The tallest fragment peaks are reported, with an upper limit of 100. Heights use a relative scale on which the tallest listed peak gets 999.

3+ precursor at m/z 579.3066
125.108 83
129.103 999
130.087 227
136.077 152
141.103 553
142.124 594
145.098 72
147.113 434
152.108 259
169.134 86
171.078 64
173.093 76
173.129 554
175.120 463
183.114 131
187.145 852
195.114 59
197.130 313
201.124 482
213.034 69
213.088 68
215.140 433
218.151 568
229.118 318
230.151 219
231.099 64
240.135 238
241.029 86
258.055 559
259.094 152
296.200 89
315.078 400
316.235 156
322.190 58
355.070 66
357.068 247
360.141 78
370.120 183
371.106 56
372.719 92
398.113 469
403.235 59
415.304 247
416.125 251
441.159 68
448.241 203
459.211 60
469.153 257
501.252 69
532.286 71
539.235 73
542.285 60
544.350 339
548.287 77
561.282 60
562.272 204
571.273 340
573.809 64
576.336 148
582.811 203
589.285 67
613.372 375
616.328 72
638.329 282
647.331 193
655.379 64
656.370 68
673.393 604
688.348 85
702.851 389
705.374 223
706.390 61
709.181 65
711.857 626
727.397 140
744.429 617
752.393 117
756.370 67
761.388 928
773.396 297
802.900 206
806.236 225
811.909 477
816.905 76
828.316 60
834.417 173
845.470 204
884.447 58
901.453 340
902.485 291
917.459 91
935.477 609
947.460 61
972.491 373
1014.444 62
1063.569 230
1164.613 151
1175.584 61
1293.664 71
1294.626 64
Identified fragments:
129.103	y1-H2O
761.388	y13++
187.145	a2
711.857	y12++
935.477	y8
218.151	y2
201.124	y2-NH3
811.909	y14++
147.113	y1
215.140	b2
702.851	y12-H2O++
197.130	b2-H2O
902.485	b8
638.329	y11-H2O++
1063.569	y9
130.087	y1-NH3
705.374	y6
802.900	y14-H2O++
448.241	y4
582.811	y10++
647.331	y11++
834.417	y7
1164.613	y10
576.336	y5
917.459	y8-H2O
296.200	b3-H2O
688.348	y6-NH3
360.141	internal EET
532.286	y9++
1293.664	y11
573.809	y10-H2O++
459.211	internal TVEE
Candidate: LTVEETKTEEKTEAK
Assignment confidence: 0.99
Lower-ranked matches: none in contention
Modifications: none
Formula: C73H126N18O30
Monoisotopic mass: 1734.8887 Da
Precursor mass error: +5.3 ppm
Intensity explained: 44%
Bonds covered: 13 of 14
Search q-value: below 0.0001
Observed mass: 1734.898 Da

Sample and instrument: Species of origin: Arabidopsis thaliana. Experimental condition: strain: Col-0; genotype: wild type; material: seedlings (cotyledons); treatment: none (no lincomycin); time: 6 days after sowing; extract: soluble protein fraction. The peptides result from digestion with trypsin. The instrument was Q Exactive.